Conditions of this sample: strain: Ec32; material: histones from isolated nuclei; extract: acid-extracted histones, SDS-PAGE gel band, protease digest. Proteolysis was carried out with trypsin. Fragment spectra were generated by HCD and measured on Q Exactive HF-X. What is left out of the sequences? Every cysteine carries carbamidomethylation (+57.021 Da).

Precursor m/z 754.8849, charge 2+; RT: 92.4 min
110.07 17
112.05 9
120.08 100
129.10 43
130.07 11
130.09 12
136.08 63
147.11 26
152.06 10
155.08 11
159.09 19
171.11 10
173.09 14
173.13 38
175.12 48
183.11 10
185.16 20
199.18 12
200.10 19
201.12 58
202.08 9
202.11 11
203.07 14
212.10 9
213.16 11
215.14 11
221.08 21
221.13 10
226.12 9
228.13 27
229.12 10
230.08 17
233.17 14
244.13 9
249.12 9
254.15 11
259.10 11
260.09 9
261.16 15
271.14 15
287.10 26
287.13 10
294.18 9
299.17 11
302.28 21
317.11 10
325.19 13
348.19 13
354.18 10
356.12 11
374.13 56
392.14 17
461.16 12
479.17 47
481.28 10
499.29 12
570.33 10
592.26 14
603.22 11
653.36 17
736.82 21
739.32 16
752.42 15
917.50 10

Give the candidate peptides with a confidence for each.
SLVQAATVFISGGGDS, confident

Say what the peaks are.
221.08: y_2, 392.14: y_5, 479.17: y_6, 592.26: y_7, 739.32: y_8, 201.12: b_2, 499.29: b_5, 570.33: b_6, 917.50: b_9, 203.07: y_2-H2O, 260.09: y_3-H2O, 317.11: y_4-H2O, 374.13: y_5-H2O, 461.16: y_6-H2O, 183.11: b_2-H2O, 481.28: b_5-H2O, 653.36: b_7-H2O, 752.42: b_8-H2O, 173.13: a_2, 155.08: int. AT-H2O, 173.09: int. AT, 185.16: int. LV-CO, 200.10: int. QA, 202.08: int. SGG, 213.16: int. LV, 228.13: int. VQ, 230.08: int. GGD, 233.17: int. FI-CO, 259.10: int. SGGG, 261.16: int. FI, 271.14: int. QAA, 287.10: int. GGGD, 299.17: int. VQA, 348.19: int. TVF, 120.08: imm(F)

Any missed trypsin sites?
No missed sites.

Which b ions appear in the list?
b2, b5, b6 and b9.

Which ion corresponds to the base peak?
For m/z 120.08, the assignment is imm(F): the immonium ion of phenylalanine.

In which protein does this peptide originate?
Signal peptide peptidase (Esi_0215_0004, D7FRH8), residues 543 to 558.